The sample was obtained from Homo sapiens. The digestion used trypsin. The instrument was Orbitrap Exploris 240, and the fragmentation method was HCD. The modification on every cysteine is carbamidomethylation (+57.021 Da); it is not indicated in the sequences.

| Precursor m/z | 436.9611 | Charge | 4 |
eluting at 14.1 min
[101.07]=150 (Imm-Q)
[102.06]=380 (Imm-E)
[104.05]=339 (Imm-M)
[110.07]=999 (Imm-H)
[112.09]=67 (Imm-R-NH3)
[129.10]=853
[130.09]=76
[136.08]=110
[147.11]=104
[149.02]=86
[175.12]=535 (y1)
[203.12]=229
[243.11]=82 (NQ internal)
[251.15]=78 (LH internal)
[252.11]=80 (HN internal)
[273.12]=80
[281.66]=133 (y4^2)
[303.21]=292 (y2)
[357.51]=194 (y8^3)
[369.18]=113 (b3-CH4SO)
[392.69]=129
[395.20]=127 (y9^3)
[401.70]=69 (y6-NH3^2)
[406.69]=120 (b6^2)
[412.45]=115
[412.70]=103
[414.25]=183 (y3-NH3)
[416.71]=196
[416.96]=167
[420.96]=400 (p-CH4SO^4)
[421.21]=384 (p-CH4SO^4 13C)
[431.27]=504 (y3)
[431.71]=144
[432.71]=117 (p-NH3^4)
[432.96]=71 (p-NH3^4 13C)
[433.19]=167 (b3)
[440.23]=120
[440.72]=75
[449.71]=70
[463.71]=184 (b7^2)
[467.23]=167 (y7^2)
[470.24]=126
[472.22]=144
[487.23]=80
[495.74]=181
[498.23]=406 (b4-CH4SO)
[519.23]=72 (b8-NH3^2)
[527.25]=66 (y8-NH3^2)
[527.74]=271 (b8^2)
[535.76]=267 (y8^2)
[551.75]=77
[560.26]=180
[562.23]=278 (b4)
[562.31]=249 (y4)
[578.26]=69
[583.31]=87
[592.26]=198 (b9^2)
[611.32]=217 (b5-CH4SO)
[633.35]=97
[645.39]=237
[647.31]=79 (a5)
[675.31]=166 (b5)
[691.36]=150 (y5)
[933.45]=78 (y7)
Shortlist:
  RM[Oxidation]EELHNQEMQKR 0.99
Modified residues: oxidation on M2; Chemical formula: C69H117N25O24S2; Mass error: +0.5 ppm; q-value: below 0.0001; Protein: Splicing factor, proline- and glutamine-rich (SFPQ, P23246); Neutral mass: 1743.815 Da